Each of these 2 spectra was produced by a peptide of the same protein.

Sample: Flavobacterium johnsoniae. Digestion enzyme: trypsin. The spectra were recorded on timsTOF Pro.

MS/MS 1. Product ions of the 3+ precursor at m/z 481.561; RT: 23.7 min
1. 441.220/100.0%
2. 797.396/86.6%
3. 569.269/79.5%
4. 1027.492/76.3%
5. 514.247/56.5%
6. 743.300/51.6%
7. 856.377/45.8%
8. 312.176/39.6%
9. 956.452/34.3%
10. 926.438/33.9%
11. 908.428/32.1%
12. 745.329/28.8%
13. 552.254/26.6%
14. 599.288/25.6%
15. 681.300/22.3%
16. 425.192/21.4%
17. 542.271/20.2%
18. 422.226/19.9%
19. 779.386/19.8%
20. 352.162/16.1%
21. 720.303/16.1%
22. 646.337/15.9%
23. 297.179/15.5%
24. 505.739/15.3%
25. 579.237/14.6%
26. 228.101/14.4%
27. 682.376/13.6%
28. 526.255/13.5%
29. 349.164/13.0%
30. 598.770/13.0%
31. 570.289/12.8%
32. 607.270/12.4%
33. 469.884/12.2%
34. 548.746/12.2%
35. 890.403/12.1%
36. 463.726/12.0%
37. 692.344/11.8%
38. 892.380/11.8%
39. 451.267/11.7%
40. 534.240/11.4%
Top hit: QTWTEDLQEHR (confidence 99%)
Peak assignments: {"441.220": "y3", "797.396": "y6", "569.269": "y4", "1027.492": "y8", "514.247": "y8++", "743.300": "b6-H2O", "856.377": "b7-H2O", "312.176": "y2", "926.438": "y7", "908.428": "y7-H2O", "552.254": "y4-NH3", "779.386": "y6-H2O", "505.739": "y8-NH3++", "682.376": "y5", "598.770": "y9-NH3++", "463.726": "y7++"}

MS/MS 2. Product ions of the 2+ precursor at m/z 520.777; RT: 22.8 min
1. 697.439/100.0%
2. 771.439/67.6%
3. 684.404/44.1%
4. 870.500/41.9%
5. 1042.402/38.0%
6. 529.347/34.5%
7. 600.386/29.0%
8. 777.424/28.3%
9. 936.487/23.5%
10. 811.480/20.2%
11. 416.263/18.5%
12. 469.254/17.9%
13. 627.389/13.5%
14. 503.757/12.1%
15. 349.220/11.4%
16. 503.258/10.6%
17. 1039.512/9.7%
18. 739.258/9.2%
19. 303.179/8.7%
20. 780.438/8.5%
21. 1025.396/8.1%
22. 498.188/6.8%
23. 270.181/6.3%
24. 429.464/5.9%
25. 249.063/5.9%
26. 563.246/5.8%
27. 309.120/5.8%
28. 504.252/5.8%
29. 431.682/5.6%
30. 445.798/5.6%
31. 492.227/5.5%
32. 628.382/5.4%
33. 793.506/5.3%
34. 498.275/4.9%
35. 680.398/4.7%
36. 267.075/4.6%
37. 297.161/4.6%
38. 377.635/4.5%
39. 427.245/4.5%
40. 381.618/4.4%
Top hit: DNNPALIGAR (confidence 99%)
Peak assignments: {"697.439": "y7", "529.347": "y5", "600.386": "y6", "811.480": "y8", "416.263": "y4", "349.220": "y7++", "303.179": "y3"}
Probable co-eluting peptide: AVVSGPVQVGK, charge 2, m/z 520.81; its peaks: b3 270.181, y6 627.389, y7 684.404, y8 771.439

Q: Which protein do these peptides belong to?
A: Ferrichrome-iron receptor (BKM63_15575, A0A1J7CN82).

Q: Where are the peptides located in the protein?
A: QTWTEDLQEHR (322-332), DNNPALIGAR (650-659).

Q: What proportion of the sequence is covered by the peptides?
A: 3% of the protein: 21 of 766 residues.